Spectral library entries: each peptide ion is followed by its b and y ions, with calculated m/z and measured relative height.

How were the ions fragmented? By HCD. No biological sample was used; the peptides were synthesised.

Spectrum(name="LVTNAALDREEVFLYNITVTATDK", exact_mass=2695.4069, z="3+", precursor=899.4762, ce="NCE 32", data=[(147.113, 0.182, "y1+"), (213.160, 0.551, "b2+"), (262.140, 0.128, "y2+"), (314.207, 0.131, "b3+"), (363.187, 0.325, "y3+"), (434.225, 0.346, "y4+"), (499.287, 0.074, "b5+"), (535.272, 0.686, "y5+"), (542.293, 0.097, "b10++"), (606.815, 0.346, "b11++"), (634.341, 0.280, "y6+"), (656.349, 0.187, "b12++"), (729.883, 0.099, "b13++"), (735.388, 1.000, "y7+"), (848.472, 0.413, "y8+"), (949.997, 0.102, "y16++"), (962.515, 0.576, "y9+"), (1007.510, 0.158, "y17++"), (1099.571, 0.604, "y19++"), (1125.579, 0.723, "y10+"), (1212.622, 0.460, "b11+"), (1238.663, 0.211, "y11+"), (1242.635, 0.504, "y22++"), (1311.690, 0.391, "b12+"), (1385.731, 0.184, "y12+"), (1458.759, 0.267, "b13+"), (1571.843, 0.140, "b14+")])

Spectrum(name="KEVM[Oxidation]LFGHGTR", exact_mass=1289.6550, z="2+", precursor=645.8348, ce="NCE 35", data=[(175.119, 0.760, "y1+"), (258.145, 0.311, "b2+"), (276.167, 0.064, "y2+"), (333.188, 0.300, "y3+"), (337.672, 0.049, "y6++"), (357.213, 0.250, "b3+"), (394.214, 0.037, "y7++"), (467.732, 0.095, "y8++"), (470.247, 0.196, "y4+"), (517.266, 0.202, "y9++"), (527.268, 0.703, "y5+"), (581.787, 0.040, "y10++"), (617.333, 0.093, "b5+"), (674.337, 1.000, "y6+"), (787.421, 0.863, "y7+"), (934.456, 0.308, "y8+"), (1015.503, 0.058, "b9+"), (1033.525, 0.319, "y9+"), (1162.567, 0.267, "y10+")])

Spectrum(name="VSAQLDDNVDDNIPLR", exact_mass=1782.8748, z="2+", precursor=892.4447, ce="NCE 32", data=[(175.119, 0.145, "y1+"), (187.108, 0.176, "b2+"), (258.145, 0.035, "b3+"), (288.203, 0.025, "y2+"), (385.256, 1.000, "y3+"), (386.203, 0.174, "b4+"), (498.340, 0.085, "y4+"), (499.287, 0.046, "b5+"), (612.383, 0.238, "y5+"), (614.314, 0.024, "b6+"), (727.410, 0.201, "y6+"), (729.341, 0.013, "b7+"), (763.876, 0.007, "y13++"), (842.437, 0.385, "y7+"), (941.505, 0.142, "y8+"), (1055.548, 0.184, "y9+"), (1170.575, 0.222, "y10+"), (1285.602, 0.512, "y11+"), (1398.686, 0.326, "y12+"), (1526.745, 0.026, "y13+"), (1597.782, 0.017, "y14+"), (1684.814, 0.004, "y15+")])

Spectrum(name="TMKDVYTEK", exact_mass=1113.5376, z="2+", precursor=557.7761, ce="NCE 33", data=[(147.113, 0.361, "y1+"), (233.095, 0.139, "b2+"), (276.155, 0.114, "y2+"), (361.190, 0.023, "b3+"), (377.203, 0.226, "y3+"), (441.732, 0.500, "y7++"), (476.217, 0.123, "b4+"), (507.252, 0.244, "y8++"), (540.266, 0.268, "y4+"), (575.286, 0.091, "b5+"), (639.335, 0.247, "y5+"), (738.349, 0.068, "b6+"), (754.362, 0.806, "y6+"), (839.397, 0.033, "b7+"), (882.457, 1.000, "y7+"), (968.439, 0.034, "b8+"), (1013.497, 0.064, "y8+")])

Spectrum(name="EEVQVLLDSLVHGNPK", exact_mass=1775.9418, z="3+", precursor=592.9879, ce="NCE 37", data=[(147.113, 0.779, "y1+"), (244.166, 0.523, "y2+"), (259.092, 0.749, "b2+"), (358.161, 0.238, "b3+"), (358.208, 0.216, "y3+"), (415.230, 0.609, "y4+"), (483.754, 0.277, "y9++"), (540.296, 0.648, "y10++"), (552.289, 1.000, "y5+"), (596.838, 0.406, "y11++"), (651.357, 0.465, "y6+"), (764.441, 0.292, "y7+"), (851.473, 0.551, "y8+"), (966.500, 0.724, "y9+"), (1079.584, 0.607, "y10+")])

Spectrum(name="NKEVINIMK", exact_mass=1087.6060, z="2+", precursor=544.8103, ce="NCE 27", data=[(147.113, 0.221, "y1+"), (243.145, 0.272, "b2+"), (278.153, 0.169, "y2+"), (349.695, 0.026, "b6++"), (372.188, 0.235, "b3+"), (391.237, 0.054, "y3+"), (406.237, 0.016, "b7++"), (471.256, 0.112, "b4+"), (471.758, 0.009, "b8++"), (487.789, 0.329, "y8++"), (505.280, 0.136, "y4+"), (584.340, 0.057, "b5+"), (618.364, 0.247, "y5+"), (698.383, 0.076, "b6+"), (717.433, 0.510, "y6+"), (811.467, 0.131, "b7+"), (846.475, 1.000, "y7+"), (942.508, 0.079, "b8+")])

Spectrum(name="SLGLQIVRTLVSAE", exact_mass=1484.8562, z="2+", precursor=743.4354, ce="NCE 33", data=[(148.060, 0.896, "y1+"), (201.123, 0.474, "b2+"), (219.098, 0.562, "y2+"), (258.145, 1.000, "b3+"), (306.130, 0.364, "y3+"), (371.229, 0.217, "b4+"), (405.198, 0.111, "y4+"), (434.274, 0.116, "b8++"), (484.798, 0.273, "b9++"), (499.287, 0.132, "b5+"), (541.340, 0.054, "b10++"), (590.874, 0.030, "b11++"), (612.372, 0.080, "b6+"), (634.390, 0.022, "b12++"), (711.440, 0.051, "b7+"), (775.431, 0.274, "y7+"), (867.541, 0.113, "b8+"), (874.499, 0.454, "y8+"), (968.589, 0.224, "b9+"), (987.583, 0.461, "y9+"), (1081.673, 0.382, "b10+"), (1115.642, 0.557, "y10+"), (1180.741, 0.543, "b11+"), (1228.726, 0.048, "y11+"), (1267.773, 0.144, "b12+"), (1285.747, 0.258, "y12+"), (1338.810, 0.043, "b13+")])

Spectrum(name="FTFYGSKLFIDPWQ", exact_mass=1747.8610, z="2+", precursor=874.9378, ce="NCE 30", data=[(147.076, 0.670, "y1+"), (249.123, 0.294, "b2+"), (333.156, 0.607, "y2+"), (396.192, 0.092, "b3+"), (430.208, 1.000, "y3+"), (545.235, 0.339, "y4+"), (559.255, 0.046, "b4+"), (616.277, 0.026, "b5+"), (658.320, 0.029, "y5+"), (660.337, 0.024, "b11++"), (703.309, 0.038, "b6+"), (805.388, 0.024, "y6+"), (831.404, 0.086, "b7+"), (918.472, 0.029, "y7+"), (944.488, 0.273, "b8+"), (1046.567, 0.045, "y8+"), (1091.556, 0.168, "b9+"), (1133.599, 0.025, "y9+"), (1190.620, 0.125, "y10+"), (1204.640, 0.112, "b10+"), (1319.667, 0.254, "b11+"), (1353.684, 0.052, "y11+"), (1416.720, 0.016, "b12+"), (1500.752, 0.021, "y12+"), (1602.799, 0.030, "b13+")])

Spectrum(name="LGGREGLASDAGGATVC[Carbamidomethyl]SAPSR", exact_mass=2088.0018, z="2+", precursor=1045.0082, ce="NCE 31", data=[(175.119, 0.089, "y1+"), (359.204, 0.148, "y3+"), (384.235, 0.089, "b4+"), (430.241, 0.057, "y4+"), (513.278, 0.094, "b5+"), (517.273, 0.069, "y5+"), (677.304, 0.055, "y6+"), (776.372, 0.032, "y7+"), (877.420, 0.044, "y8+"), (956.480, 1.000, "b10+"), (959.955, 0.080, "y20++"), (988.466, 0.037, "y21++"), (1005.478, 0.054, "y10+"), (1027.517, 0.208, "b11+"), (1062.500, 0.100, "y11+"), (1133.537, 0.913, "y12+"), (1212.597, 0.035, "b14+"), (1335.596, 0.082, "y14+"), (1406.633, 0.114, "y15+"), (1412.713, 0.048, "b16+"), (1576.738, 0.079, "y17+"), (1705.781, 0.044, "y18+"), (1730.813, 0.100, "b19+")])

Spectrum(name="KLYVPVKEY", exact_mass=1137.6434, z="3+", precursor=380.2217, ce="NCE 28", data=[(182.081, 0.106, "y1+"), (242.186, 0.080, "b2+"), (301.189, 0.009, "b5++"), (311.124, 0.028, "y2+"), (318.174, 0.899, "y5++"), (405.250, 1.000, "b3+"), (439.219, 0.551, "y3+"), (479.292, 0.018, "b8++"), (504.318, 0.455, "b4+"), (538.287, 0.286, "y4+"), (601.371, 0.027, "b5+"), (635.340, 0.739, "y5+"), (700.439, 0.018, "b6+")])